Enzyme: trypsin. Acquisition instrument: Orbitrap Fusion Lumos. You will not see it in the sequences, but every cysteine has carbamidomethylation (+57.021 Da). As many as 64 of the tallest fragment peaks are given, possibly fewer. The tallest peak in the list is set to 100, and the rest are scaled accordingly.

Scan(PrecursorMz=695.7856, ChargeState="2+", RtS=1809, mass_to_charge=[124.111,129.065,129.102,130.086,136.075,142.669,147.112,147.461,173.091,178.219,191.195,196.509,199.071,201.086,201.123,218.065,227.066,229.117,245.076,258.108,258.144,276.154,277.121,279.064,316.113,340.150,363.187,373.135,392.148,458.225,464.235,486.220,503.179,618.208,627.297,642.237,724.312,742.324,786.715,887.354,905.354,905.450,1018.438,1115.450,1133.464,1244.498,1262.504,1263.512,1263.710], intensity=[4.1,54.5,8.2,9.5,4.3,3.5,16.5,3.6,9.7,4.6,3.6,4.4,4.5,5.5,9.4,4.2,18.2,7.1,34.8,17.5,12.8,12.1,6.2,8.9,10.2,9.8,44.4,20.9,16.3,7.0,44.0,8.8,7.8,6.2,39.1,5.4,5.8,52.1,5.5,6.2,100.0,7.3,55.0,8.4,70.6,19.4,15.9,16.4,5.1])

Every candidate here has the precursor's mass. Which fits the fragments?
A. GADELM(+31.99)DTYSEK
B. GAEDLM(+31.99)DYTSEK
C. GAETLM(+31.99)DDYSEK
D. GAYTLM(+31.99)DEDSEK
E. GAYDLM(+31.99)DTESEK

Choice B, GAEDLM(+31.99)DYTSEK.

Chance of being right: 90%
Interpreted peaks:
* 147.11 = y(1)
* 276.15 = y(2)
* 363.19 = y(3)
* 464.24 = y(4)
* 627.30 = y(5)
* 742.32 = y(6)
* 905.35 = y(7)
* 1018.44 = y(8)
* 1133.46 = y(9)
* 1262.50 = y(10)
* 129.07 = b(2)
* 258.11 = b(3)
* 373.14 = b(4)
* 486.22 = b(5)
* 129.10 = y(1)-H2O
* 130.09 = y(1)-NH3
* 258.14 = y(2)-H2O
* 724.31 = y(6)-H2O
* 1115.45 = y(9)-H2O
* 1244.50 = y(10)-H2O
* 458.23 = a(5)
* 173.09 = internal AE-CO
* 201.09 = internal AE
* 201.12 = internal DL-CO
* 227.07 = internal ED-H2O
* 229.12 = internal DL
* 245.08 = internal ED
* 277.12 = internal LM(+31.99)
* 279.06 = internal M(+31.99)D
* 316.11 = internal AED
* 392.15 = internal DLM(+31.99)
* 136.08 = imm. Y
* 1263.51 = y(10) iso1